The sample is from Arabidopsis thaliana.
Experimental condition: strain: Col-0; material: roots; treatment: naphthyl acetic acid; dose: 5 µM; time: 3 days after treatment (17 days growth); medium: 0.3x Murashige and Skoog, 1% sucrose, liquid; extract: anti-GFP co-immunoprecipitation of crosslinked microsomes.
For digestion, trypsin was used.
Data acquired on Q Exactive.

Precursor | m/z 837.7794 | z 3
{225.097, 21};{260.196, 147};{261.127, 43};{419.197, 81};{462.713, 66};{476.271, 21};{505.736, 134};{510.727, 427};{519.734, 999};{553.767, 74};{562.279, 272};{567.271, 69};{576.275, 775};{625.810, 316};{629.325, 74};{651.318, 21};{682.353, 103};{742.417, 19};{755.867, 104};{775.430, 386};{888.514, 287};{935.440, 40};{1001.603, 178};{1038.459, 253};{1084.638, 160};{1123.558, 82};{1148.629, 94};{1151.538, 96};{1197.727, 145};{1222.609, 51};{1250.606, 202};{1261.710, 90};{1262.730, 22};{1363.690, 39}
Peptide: ELRDHADSNIVIM(ox)LIGNKTDLK
Match confidence: 0.99
Formula: C107H183N31O36S
Share of listed intensity explained: 87%
Observed mass: 2510.316 Da
Order not shown by the fragments: E1-H5, A6-D7, G16-K18, T19-D20, L21-K22
Explained peaks: 260.196 (y2), 476.271 (y4), 775.430 (y7), 888.514 (y8), 1001.603 (y9), 1148.629 (y10), 1261.710 (y11), 651.318 (b5), 419.197 (b7²⁺), 462.713 (b8²⁺), 1038.459 (b9), 519.734 (b9²⁺), 1151.538 (b10), 576.275 (b10²⁺), 1250.606 (b11), 625.810 (b11²⁺), 1363.690 (b12), 682.353 (b12²⁺), 755.867 (b13²⁺), 1084.638 (y10-CH4SO), 1197.727 (y11-CH4SO), 510.727 (b9-H2O²⁺), 567.271 (b10-H2O²⁺), 1222.609 (a11), 261.127 (int IM(ox))